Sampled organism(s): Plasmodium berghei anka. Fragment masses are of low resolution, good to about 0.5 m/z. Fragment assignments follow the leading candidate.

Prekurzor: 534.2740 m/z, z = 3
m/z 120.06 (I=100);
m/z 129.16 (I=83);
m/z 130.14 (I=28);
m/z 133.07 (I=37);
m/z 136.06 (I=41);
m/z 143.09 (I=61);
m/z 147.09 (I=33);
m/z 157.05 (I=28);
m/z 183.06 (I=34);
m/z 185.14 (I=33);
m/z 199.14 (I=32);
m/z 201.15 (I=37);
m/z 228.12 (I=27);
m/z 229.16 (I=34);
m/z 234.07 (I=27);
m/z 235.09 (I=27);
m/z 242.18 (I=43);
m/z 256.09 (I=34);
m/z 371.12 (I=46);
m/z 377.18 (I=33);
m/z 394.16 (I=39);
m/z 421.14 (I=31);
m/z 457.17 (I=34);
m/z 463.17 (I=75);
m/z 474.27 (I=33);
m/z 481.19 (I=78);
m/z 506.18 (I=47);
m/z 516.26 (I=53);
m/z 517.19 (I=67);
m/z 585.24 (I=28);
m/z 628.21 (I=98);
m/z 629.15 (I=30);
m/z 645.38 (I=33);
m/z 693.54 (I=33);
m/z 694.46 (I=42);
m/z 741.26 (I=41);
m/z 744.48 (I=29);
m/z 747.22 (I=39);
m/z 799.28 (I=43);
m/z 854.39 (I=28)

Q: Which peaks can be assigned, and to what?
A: 147.09 y1 +K | 234.07 y2 +S | 394.16 y3 +C(cam) | 481.19 y4 +S | 628.21 y5 +F | 741.26 y6 +L | 371.12 y6^2 | 854.39 y7 +L | 744.48 y12^2 | 229.16 b2 +LD | 201.15 a2 | 120.06 imm. F | 629.15 y5 isotope

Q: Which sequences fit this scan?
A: {"LDFNKELLFSC(cam)SK": 0.99}

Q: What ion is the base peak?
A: m/z: 120.06 | Ion: imm. F | Description: the immonium ion of phenylalanine

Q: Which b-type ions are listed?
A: b2.

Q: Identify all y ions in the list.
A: y1, y2, y3, y4, y5, y6, y7 and y12.

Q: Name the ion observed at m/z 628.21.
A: Ion: y5. m/z: 628.21. Corresponds to the last 5 residues (FSCSK), charge 1+.